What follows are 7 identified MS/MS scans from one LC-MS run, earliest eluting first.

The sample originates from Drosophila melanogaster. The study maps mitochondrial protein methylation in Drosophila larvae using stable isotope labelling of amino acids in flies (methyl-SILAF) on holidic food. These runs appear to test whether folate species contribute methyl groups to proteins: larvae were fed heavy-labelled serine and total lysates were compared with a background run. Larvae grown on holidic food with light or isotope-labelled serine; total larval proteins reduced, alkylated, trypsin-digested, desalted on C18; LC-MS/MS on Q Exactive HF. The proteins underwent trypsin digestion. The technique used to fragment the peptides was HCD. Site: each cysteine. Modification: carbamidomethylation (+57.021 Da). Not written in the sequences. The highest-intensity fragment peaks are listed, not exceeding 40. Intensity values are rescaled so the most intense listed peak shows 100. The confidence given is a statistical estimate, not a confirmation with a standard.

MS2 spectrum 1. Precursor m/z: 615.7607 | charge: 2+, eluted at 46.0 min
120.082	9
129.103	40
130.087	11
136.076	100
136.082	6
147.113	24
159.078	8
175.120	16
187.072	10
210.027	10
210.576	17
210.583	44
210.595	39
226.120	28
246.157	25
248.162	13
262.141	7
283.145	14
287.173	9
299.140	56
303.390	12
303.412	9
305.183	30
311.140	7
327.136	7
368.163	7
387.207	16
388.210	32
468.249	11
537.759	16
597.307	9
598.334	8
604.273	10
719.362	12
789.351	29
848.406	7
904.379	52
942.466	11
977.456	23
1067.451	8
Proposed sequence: YYDGQQDDAR
Confidence: 0.99
Precursor mass error: +9.7 ppm; Share of listed intensity explained: 38%; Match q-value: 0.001; Organism: Drosophila melanogaster
Peak annotations:
175.120	y1
246.157	y2
604.273	y5
789.351	y7
904.379	y8
1067.451	y9
327.136	b2
299.140	a2
136.076	imm Y

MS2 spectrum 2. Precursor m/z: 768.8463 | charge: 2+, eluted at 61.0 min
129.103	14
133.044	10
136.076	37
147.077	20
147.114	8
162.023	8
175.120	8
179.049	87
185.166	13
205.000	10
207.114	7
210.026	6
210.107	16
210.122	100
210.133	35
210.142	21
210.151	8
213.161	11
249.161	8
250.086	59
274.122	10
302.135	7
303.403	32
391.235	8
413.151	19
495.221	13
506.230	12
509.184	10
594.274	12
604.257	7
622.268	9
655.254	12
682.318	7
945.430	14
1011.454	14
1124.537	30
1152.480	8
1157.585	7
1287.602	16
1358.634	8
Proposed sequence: KDHSDVSNQLYAC
Confidence: 0.90
Precursor mass error: +6.9 ppm; Share of listed intensity explained: 42%; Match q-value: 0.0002; Organism: Drosophila melanogaster
Peak annotations:
179.049	y1
250.086	y2
413.151	y3
682.318	b6
1011.454	b9
506.230	b9++
1124.537	b10
1287.602	b11
1358.634	b12
302.135	internal SDV
133.044	imm C(cam)
136.076	imm Y

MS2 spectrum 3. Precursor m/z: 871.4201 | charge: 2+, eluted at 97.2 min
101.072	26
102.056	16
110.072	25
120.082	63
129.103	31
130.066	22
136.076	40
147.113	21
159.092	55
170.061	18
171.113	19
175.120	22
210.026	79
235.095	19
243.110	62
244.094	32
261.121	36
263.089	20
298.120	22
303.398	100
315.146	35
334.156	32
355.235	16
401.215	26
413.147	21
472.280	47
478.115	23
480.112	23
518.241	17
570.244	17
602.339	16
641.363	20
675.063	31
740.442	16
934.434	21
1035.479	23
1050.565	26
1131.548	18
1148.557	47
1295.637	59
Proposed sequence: FNGGGHINHTIFWQN
Confidence: 0.90
Precursor mass error: +7.8 ppm; Share of listed intensity explained: 40%; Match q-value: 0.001; Organism: Drosophila melanogaster
Peak annotations:
261.121	y2
570.244	b6
934.434	b9
1035.479	b10
518.241	b10++
1148.557	b11
1295.637	b12
243.110	y2-H2O
244.094	y2-NH3
1131.548	b11-NH3
101.072	imm Q
110.072	imm H
120.082	imm F
159.092	imm W

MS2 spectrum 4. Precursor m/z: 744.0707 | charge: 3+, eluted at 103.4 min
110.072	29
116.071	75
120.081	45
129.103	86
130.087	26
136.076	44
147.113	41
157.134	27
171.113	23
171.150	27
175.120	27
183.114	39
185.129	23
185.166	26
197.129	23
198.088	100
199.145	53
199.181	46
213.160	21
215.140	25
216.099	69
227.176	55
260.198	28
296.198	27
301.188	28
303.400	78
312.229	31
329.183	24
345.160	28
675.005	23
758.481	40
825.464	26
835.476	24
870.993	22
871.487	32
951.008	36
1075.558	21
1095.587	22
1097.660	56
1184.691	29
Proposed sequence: GSALCALEDKSPEIGKEAILK at M+1
Confidence: 0.90
Share of listed intensity explained: 44%; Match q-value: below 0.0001; Organism: Drosophila melanogaster
Peak annotations:
147.113	y1
260.198	y2
758.481	y7
1097.660	y10
1184.691	y11
835.476	y15++
870.993	y16++
951.008	y17++
216.099	b3
329.183	b4
129.103	y1-H2O
130.087	y1-NH3
198.088	b3-H2O
301.188	a4
345.160	internal ALC
871.487	y16++ 13C

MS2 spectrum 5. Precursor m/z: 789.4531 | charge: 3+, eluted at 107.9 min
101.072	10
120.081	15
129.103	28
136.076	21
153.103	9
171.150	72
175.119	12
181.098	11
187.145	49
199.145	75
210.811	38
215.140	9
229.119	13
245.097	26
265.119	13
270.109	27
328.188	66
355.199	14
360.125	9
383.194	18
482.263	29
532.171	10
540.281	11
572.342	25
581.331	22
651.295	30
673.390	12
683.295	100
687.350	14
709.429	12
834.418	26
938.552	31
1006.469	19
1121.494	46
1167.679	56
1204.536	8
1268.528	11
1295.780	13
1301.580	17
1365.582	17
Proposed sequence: VVEYPGDIVVKPGQVLTPTQVK
Confidence: 0.90
Precursor mass error: +5.0 ppm; Share of listed intensity explained: 49%; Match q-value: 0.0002; Organism: Drosophila melanogaster
Peak annotations:
572.342	y5
673.390	y6
1167.679	y11
1295.780	y12
938.552	y18++
199.145	b2
328.188	b3
129.103	y1-H2O
171.150	a2
270.109	internal PGD
383.194	internal PGDI
482.263	internal PGDIV
581.331	internal PGDIVV
101.072	imm Q
136.076	imm Y

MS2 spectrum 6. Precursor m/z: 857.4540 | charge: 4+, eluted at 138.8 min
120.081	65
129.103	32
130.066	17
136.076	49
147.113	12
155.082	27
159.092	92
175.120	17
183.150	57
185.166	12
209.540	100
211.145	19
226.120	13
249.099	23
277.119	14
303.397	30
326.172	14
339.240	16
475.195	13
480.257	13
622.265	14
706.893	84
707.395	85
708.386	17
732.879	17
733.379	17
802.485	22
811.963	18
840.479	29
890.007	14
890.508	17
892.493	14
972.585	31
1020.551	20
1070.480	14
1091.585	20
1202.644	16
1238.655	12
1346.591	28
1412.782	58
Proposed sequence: VYNKDSYAEFEWLVGPIPIDDGIGKEVITR at M+3
Confidence: 0.90
Share of listed intensity explained: 65%; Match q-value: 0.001; Organism: Drosophila melanogaster
Peak annotations:
175.120	y1
802.485	y7
972.585	y9
1202.644	y11
1412.782	y13
706.893	y13++
811.963	y15++
840.479	y16++
890.007	y17++
1070.480	b9
1346.591	b11
155.082	internal GP
183.150	internal PI-CO
211.145	internal PI
277.119	internal EF
326.172	internal PID
120.081	imm F
136.076	imm Y
159.092	imm W
707.395	y13++ 13C
890.508	y17++ 13C

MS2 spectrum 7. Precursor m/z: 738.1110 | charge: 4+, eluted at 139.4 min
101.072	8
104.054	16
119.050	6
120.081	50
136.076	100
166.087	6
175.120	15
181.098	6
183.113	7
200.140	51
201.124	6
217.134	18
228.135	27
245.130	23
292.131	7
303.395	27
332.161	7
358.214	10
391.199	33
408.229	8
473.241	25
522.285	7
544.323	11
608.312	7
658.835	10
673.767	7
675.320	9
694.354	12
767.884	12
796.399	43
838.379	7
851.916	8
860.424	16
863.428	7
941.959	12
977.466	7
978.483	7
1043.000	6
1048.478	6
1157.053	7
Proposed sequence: NLYPFIDMAYQGFATGDIDRDAQAVR at M+2
Confidence: 0.99
Share of listed intensity explained: 86%; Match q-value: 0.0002
Peak annotations:
175.120	y1
544.323	y5
408.229	y7++
522.285	y9++
608.312	y11++
658.835	y12++
694.354	y13++
767.884	y14++
796.399	y15++
860.424	y16++
941.959	y17++
1043.000	y19++
1157.053	y21++
228.135	b2
391.199	b3
863.428	b7
851.916	y16-NH3++
1048.478	b9-NH3
200.140	a2
217.134	internal PF-CO
245.130	internal PF
292.131	internal YQ
358.214	internal PFI
473.241	internal PFID
675.320	internal PFIDMA
101.072	imm Q
104.054	imm M
120.081	imm F
136.076	imm Y